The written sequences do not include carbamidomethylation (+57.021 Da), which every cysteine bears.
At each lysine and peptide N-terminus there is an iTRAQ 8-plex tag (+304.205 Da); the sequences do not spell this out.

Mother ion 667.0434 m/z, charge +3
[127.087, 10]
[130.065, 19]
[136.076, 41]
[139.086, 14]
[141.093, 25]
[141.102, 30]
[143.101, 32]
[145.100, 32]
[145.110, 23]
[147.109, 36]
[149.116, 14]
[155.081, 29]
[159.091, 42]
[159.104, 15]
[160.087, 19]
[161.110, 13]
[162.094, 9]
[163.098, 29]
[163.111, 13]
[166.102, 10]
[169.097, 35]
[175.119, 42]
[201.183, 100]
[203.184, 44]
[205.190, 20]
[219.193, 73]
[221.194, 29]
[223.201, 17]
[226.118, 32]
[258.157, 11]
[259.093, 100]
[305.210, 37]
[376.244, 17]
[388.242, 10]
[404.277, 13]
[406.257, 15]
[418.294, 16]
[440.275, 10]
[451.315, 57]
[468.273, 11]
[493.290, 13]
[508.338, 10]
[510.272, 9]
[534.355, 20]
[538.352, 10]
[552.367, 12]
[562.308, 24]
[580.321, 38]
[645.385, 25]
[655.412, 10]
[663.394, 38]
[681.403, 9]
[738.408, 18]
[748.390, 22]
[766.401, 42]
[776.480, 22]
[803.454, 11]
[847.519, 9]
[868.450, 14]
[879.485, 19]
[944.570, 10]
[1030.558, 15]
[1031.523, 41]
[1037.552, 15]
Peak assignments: y1 (451.315); y2 (552.367); y3 (681.403); b1 (406.257); b2 (493.290); b3 (580.321); b4 (766.401); b5 (879.485); b7 (1037.552); y2-H2O (534.355); y3-H2O (663.394); y4-H2O (776.480); y5-H2O (847.519); y6-H2O (944.570); b3-H2O (562.308); b4-H2O (748.390); a4 (738.408); internal GPA (226.118); immonium W (159.091); cleaved tag (305.210)
Best candidate: TSSWLTGPAIETK
Chance of being right: 90%
Chemical formula: C76[13C]14H147N21[15N]2O27; Theoretical neutral mass: 1998.1247 Da; Precursor error: -8.2 ppm; From protein: Carboxysome assembly protein CcmM (ccmM, B0JVM0); Location: 360-372; Species: Microcystis aeruginosa

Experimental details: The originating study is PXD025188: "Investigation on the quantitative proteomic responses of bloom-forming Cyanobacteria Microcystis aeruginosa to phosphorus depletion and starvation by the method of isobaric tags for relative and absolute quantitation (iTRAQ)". The analysed material came from Microcystis aeruginosa. The sample: strain: FACHB-905; material: cells; medium: BG-11 with varied phosphorus; time: 7 days; mixed conditions: phosphorus 5.4 mg/L (2 replicates), 0.054 mg/L (3 replicates), 0 mg/L (3 replicates); fraction: SCX fraction 5. Protein digestion was performed with trypsin. Fragmentation was carried out by HCD, with Q Exactive HF as the instrument.